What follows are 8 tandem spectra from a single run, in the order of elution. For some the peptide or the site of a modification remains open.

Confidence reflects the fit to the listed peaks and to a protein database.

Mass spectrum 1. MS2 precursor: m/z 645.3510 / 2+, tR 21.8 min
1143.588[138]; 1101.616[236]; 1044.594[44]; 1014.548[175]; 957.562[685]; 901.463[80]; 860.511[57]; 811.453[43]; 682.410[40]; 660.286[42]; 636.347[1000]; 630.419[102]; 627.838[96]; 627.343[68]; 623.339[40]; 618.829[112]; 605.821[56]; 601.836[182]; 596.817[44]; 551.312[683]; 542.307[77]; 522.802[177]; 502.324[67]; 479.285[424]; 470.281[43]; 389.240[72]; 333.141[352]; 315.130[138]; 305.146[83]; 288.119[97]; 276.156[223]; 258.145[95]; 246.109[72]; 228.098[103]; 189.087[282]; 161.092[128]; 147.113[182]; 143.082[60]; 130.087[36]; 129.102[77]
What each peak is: 147.113 = y1, 276.156 = y2, 389.240 = y3, 502.324 = y4, 630.419 = y5, 860.511 = y7, 957.562 = y8, 479.285 = y8++, 1044.594 = y9, 522.802 = y9++, 1101.616 = y10, 551.312 = y10++, 601.836 = y11++, 189.087 = b2, 246.109 = b3, 333.141 = b4, 660.286 = b7, 901.463 = b9, 1014.548 = b10, 1143.588 = b11, 129.102 = y1-H2O, 130.087 = y1-NH3, 258.145 = y2-H2O, 470.281 = y8-H2O++, 542.307 = y10-H2O++, 228.098 = b3-H2O, 315.130 = b4-H2O, 161.092 = a2, 305.146 = a4, 636.347 = p-H2O++, 682.410 = int PTEKLI
Best match: STGSPTEKLIEK
Chance of being right: 99%

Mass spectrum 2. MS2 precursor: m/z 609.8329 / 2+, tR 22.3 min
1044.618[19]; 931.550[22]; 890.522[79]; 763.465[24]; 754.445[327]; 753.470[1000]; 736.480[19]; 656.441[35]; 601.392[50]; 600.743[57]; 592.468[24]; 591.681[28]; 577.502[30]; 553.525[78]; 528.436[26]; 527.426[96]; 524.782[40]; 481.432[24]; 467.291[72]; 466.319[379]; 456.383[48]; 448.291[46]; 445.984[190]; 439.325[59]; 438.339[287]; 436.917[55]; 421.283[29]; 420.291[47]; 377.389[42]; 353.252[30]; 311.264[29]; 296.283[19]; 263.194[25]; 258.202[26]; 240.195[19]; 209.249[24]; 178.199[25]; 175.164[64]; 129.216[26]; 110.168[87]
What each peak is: 524.782 = y10++
Best match: LGSAHPEAPALR
Chance of being right: 60%
Alternative assignments: other, probability 40%

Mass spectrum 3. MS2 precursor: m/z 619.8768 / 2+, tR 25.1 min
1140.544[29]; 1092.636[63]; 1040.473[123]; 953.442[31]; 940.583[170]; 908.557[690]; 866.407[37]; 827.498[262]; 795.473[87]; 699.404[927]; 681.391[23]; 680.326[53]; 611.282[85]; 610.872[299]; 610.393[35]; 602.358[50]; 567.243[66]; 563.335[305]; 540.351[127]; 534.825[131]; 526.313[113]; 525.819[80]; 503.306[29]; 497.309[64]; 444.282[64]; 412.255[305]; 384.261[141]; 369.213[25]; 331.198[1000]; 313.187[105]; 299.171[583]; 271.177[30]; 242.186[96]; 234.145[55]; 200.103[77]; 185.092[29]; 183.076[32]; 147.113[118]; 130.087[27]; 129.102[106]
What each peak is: 147.113 = y1, 234.145 = y2, 331.198 = y3, 444.282 = y4, 699.404 = y7, 827.498 = y8, 940.583 = y9, 534.825 = y10++, 563.335 = y11++, 299.171 = b3, 412.255 = b4, 540.351 = b5, 795.473 = b8, 908.557 = b9, 503.306 = b10++, 1092.636 = b11, 129.102 = y1-H2O, 130.087 = y1-NH3, 313.187 = y3-H2O, 497.309 = y5-H2O, 681.391 = y7-H2O, 525.819 = y10-H2O++, 526.313 = y10-NH3++, 271.177 = a3, 384.261 = a4, 610.872 = p-H2O++, 185.092 = int PS, 242.186 = int LK, 369.213 = int PSAL
Best match: LGQLKPSALPSK
Chance of being right: 99%

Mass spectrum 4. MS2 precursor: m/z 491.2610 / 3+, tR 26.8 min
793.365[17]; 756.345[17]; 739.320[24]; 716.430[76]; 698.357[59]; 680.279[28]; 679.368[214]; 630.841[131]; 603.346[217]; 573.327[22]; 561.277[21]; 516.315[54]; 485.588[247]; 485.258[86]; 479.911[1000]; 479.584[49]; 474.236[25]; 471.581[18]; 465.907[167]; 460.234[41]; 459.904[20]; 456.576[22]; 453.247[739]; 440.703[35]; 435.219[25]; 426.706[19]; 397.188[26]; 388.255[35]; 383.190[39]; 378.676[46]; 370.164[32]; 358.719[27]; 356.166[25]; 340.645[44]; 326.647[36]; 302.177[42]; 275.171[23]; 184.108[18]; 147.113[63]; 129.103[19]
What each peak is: 147.113 = y1, 275.171 = y2, 388.255 = y3, 516.315 = y4, 603.346 = y5, 302.177 = y5++, 716.430 = y6, 358.719 = y6++, 573.327 = y9++, 630.841 = y10++, 679.368 = y11++, 453.247 = y11+++, 756.345 = b6, 378.676 = b6++, 435.219 = b7++, 129.103 = y1-H2O, 739.320 = b6-NH3, 370.164 = b6-NH3++, 426.706 = b7-NH3++, 184.108 = a2, 485.258 = p-H2O+++, 485.588 = p-NH3+++, 474.236 = int LC(cam)IS
Best match: NPDRLC(cam)ISQIQK
Chance of being right: 99%

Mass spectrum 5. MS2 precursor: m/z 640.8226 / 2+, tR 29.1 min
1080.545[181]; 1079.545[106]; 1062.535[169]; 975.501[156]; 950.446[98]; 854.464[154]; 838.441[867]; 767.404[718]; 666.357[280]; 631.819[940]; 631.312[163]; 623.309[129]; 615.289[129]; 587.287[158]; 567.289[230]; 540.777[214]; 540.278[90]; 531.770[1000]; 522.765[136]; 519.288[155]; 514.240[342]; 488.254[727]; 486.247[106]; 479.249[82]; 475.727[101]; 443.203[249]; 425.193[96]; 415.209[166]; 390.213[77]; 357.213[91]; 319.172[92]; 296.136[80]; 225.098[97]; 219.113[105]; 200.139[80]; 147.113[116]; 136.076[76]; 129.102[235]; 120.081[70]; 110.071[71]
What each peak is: 319.172 = y3, 519.288 = y5, 666.357 = y6, 767.404 = y7, 838.441 = y8, 975.501 = y9, 488.254 = y9++, 1062.535 = y10, 531.770 = y10++, 567.289 = y11++, 219.113 = b2, 443.203 = b4, 514.240 = b5, 615.289 = b6, 479.249 = y9-H2O++, 522.765 = y10-H2O++, 415.209 = a4, 486.247 = a5, 631.819 = p-H2O++, 225.098 = int SH, 296.136 = int ASH, 110.071 = imm. H, 120.081 = imm. F
Best match: FASHATFSLSGR
Chance of being right: 99%

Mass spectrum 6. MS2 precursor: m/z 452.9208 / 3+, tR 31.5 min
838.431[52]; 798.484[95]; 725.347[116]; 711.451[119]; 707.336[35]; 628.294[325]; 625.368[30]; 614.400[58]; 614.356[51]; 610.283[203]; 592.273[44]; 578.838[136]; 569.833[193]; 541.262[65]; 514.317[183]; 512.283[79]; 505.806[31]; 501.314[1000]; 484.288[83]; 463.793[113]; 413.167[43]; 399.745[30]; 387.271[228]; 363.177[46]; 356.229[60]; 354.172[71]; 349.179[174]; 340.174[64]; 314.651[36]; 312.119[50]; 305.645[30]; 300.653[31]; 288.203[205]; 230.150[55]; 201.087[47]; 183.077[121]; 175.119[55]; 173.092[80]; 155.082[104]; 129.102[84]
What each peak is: 175.119 = y1, 288.203 = y2, 387.271 = y3, 501.314 = y4, 614.400 = y5, 711.451 = y6, 356.229 = y6++, 798.484 = y7, 399.745 = y7++, 463.793 = y8++, 514.317 = y9++, 578.838 = y10++, 614.356 = y11++, 201.087 = b2, 484.288 = y4-NH3, 505.806 = y9-NH3++, 569.833 = y10-H2O++, 183.077 = b2-H2O, 312.119 = b3-H2O, 413.167 = b4-H2O, 541.262 = b5-H2O, 628.294 = b6-H2O, 314.651 = b6-H2O++, 725.347 = b7-H2O, 363.177 = b7-H2O++, 838.431 = b8-H2O, 173.092 = a2, 230.150 = int TK
Best match: EAETKSPLNVLR
Chance of being right: 99%

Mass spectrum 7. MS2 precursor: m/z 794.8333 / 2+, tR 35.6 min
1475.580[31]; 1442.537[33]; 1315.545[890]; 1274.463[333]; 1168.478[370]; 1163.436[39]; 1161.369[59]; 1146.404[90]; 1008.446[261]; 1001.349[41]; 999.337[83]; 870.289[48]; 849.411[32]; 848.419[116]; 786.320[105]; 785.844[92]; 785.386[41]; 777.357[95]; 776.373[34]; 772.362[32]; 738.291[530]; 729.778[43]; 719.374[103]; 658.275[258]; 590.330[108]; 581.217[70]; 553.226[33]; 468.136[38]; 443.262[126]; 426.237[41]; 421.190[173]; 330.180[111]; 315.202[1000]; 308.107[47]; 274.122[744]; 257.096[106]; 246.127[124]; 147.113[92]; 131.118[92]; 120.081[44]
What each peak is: 147.113 = y1, 315.202 = y3, 443.262 = y4, 590.330 = y5, 719.374 = y6, 848.419 = y7, 1008.446 = y8, 1168.478 = y9, 1315.545 = y10, 658.275 = y10++, 1475.580 = y11, 738.291 = y11++, 274.122 = b2, 421.190 = b3, 581.217 = b4, 870.289 = b6, 999.337 = b7, 1146.404 = b8, 1274.463 = b9, 426.237 = y4-NH3, 729.778 = y11-NH3++, 246.127 = a2, 553.226 = a4, 786.320 = p-NH3++, 308.107 = int C(cam)F, 468.136 = int C(cam)FC(cam), 120.081 = imm. F
Best match: IC(cam)FC(cam)C(cam)EEFQPAK
Chance of being right: 99%

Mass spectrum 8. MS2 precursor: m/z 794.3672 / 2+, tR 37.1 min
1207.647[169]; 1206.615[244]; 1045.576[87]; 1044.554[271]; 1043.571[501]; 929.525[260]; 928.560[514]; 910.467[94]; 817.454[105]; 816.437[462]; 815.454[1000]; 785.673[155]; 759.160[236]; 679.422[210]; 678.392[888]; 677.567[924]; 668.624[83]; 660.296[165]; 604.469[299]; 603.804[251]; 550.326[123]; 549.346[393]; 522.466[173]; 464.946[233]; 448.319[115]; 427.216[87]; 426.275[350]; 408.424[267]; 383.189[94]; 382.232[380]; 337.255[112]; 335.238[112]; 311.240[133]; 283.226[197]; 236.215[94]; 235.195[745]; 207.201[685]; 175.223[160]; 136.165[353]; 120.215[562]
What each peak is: 910.467 = y7-H2O
Best match: AYFYDLHETLC(cam)R
Chance of being right: 60%
Alternative assignments: other, probability 40%

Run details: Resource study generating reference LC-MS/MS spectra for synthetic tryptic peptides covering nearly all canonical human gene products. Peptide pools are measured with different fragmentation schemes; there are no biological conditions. The sample: run type: standard. Method used for fragmentation: HCD. These are synthetic peptides, not a digest.